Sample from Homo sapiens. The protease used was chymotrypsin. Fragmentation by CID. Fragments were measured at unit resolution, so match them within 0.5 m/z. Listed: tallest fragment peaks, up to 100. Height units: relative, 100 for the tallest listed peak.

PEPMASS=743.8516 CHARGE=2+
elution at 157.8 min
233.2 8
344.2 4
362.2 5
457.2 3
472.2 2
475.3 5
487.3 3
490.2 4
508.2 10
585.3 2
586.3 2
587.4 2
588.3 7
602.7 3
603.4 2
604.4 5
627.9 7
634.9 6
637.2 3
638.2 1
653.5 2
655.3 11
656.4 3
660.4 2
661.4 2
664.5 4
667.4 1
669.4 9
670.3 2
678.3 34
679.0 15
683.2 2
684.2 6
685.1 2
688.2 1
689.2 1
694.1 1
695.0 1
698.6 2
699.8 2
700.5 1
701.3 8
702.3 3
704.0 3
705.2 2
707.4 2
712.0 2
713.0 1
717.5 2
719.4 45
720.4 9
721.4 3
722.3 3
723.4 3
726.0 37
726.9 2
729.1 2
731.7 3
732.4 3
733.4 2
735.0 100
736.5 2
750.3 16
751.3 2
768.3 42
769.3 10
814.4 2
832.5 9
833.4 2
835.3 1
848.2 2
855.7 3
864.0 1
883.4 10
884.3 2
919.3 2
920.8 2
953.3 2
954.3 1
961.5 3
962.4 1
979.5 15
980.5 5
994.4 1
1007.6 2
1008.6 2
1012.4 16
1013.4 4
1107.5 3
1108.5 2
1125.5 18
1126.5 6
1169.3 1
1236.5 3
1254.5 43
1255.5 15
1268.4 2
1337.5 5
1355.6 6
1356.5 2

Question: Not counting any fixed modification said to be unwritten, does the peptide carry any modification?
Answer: No, there is none to report.

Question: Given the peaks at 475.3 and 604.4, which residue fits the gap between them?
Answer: They sit 129.1 apart, and that matches glutamate (E) (residue mass 129.0).

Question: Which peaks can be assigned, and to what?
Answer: [(735.0, "prec-H2O++"), (719.4, "y6"), (1254.5, "b11"), (768.3, "b7"), (1125.5, "b10"), (1012.4, "b9"), (750.3, "b7-H2O"), (1255.5, "b11 M+1"), (979.5, "y8"), (655.3, "b6"), (769.3, "b7 M+1"), (508.2, "b5"), (883.4, "b8"), (832.5, "y7"), (720.4, "y6 M+1"), (233.2, "y2"), (701.3, "y6-H2O"), (1355.6, "b12"), (1126.5, "b10 M+1"), (980.5, "y8 M+1"), (475.3, "y4"), (1337.5, "b12-H2O"), (362.2, "y3"), (604.4, "y5"), (490.2, "b5-H2O"), (1013.4, "b9 M+1"), (344.2, "y3-H2O"), (637.2, "b6-H2O"), (457.2, "y4-H2O"), (656.4, "b6 M+1"), (961.5, "y8-H2O"), (1107.5, "b10-H2O"), (1236.5, "b11-H2O"), (702.3, "y6-H2O M+1"), (1356.5, "b12 M+1"), (751.3, "b7-H2O M+1"), (884.3, "b8 M+1"), (833.4, "y7 M+1"), (638.2, "b6-H2O M+1"), (962.4, "y8-H2O M+1")]

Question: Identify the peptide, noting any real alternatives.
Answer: YGGTEFIDELETL, probability 0.99

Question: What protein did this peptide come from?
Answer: Serine hydroxymethyltransferase, cytosolic (SHMT1, P34896), residues 83 to 95.

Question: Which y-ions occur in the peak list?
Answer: y2, y3, y4, y5, y6, y7 and y8.